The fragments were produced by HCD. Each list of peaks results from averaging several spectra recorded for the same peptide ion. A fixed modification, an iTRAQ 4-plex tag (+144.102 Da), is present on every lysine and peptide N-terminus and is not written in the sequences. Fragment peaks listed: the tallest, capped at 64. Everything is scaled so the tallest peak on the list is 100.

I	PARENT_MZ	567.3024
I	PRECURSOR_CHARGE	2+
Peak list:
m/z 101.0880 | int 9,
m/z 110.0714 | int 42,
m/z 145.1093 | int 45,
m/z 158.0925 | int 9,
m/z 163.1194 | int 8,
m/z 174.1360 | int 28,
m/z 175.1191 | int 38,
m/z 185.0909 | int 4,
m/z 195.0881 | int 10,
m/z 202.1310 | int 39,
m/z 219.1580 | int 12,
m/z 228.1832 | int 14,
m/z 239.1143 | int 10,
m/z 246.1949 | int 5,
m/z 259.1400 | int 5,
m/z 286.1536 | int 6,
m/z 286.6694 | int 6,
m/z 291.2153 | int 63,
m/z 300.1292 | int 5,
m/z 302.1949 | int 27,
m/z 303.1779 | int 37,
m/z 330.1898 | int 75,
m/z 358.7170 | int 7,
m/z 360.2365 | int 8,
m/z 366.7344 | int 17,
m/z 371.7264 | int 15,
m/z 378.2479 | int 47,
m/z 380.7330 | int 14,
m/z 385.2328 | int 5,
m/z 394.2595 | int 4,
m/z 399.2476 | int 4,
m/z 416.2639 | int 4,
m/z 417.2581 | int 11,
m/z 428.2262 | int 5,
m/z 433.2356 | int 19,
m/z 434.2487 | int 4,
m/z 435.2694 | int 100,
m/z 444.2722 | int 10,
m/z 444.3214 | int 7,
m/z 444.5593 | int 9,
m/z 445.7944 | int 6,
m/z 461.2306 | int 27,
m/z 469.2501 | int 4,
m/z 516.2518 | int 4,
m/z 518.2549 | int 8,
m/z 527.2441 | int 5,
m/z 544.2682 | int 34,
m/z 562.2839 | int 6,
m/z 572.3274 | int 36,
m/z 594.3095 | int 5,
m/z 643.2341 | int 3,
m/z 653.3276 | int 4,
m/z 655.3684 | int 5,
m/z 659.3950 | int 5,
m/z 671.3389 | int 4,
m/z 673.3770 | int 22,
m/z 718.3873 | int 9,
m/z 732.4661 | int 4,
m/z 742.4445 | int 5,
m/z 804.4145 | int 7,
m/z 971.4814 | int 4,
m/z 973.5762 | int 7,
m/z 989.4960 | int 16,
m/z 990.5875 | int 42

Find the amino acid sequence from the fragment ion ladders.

Precursor record: m/z 567.3024 | charge 2+ | neutral mass 1132.590 Da.

y series, read from the C-terminus, starting from water plus a proton (19.018):
y1 291.2153: +272.1975 = K(+144.10)
y2 378.2479: +87.0326 = S
y3 435.2694: +57.0215 = G
y4 572.3274: +137.0580 = H
y5 673.3770: +101.0496 = T
y6 804.4145: +131.0375 = M
From: last y ion; to: whole peptide (MH+); difference: 329.18 = a mass that would fit A + N, or G + Q, after taking off the terminal +144.10

We read the b series from the N-terminus, starting from a proton (1.007):
b1 202.1310: +201.1237 = G with the terminal +144.10
b2 330.1898: +128.0588 = Q
b3 461.2306: +131.0408 = M
b4 562.2839: +101.0533 = T

The peptide that matches is GQMTHGSK, with a calculated mass of 1132.590 Da.

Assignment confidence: high
Peak assignments: [(110.0714, "imm H"), (145.1093, "whole tag"), (174.1360, "a1"), (195.0881, "internal-HG"), (202.1310, "b1"), (239.1143, "internal-TH"), (286.6694, "y4 2+"), (291.2153, "y1"), (302.1949, "a2"), (330.1898, "b2"), (360.2365, "y2-H2O"), (378.2479, "y2"), (417.2581, "y3-H2O"), (433.2356, "a3"), (435.2694, "y3"), (461.2306, "b3"), (544.2682, "b4-H2O"), (562.2839, "b4"), (572.3274, "y4"), (655.3684, "y5-H2O"), (673.3770, "y5"), (804.4145, "y6")]